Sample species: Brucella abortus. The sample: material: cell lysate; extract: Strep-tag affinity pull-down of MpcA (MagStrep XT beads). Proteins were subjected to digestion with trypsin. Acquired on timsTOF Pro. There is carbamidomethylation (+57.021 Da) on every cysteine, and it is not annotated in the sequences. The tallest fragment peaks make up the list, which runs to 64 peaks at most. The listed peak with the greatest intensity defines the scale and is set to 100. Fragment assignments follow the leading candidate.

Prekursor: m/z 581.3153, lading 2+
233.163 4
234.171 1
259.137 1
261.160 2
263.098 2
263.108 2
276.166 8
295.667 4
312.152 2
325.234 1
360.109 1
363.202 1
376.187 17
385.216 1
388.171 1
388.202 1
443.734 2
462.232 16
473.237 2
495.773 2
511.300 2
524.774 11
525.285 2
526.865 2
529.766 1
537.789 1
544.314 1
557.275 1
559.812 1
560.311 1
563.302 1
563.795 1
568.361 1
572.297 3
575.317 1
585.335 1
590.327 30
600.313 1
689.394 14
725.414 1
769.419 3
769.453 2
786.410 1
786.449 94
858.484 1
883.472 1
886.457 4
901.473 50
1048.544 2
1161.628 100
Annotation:
y2 +TR: 276.166
y4 +GE: 462.232
y5 +K: 590.327
y5^2: 295.667
y6 +V: 689.394
y7 +P: 786.449
y8 +D: 901.473
y9 +F: 1048.544
y9^2: 524.774
b2 +LF: 261.160
b3 +D: 376.187
b4 +P: 473.237
b8: 886.457
b8^2: 443.734
y2-17: 259.137
y7-17: 769.419
y7-17^2: 385.216
y8-18: 883.472
a2: 233.163
parent: 1161.628
Leading candidate: LFDPVKGETR (0.99)
Modified residues: none
Elemental formula: C52H84N14O16
Theoretical neutral mass: 1160.6190 Da
Precursor error: -2.5 ppm
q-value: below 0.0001
Neutral mass: 1160.616 Da
Order not shown by the fragments: G7-E8, T9-R10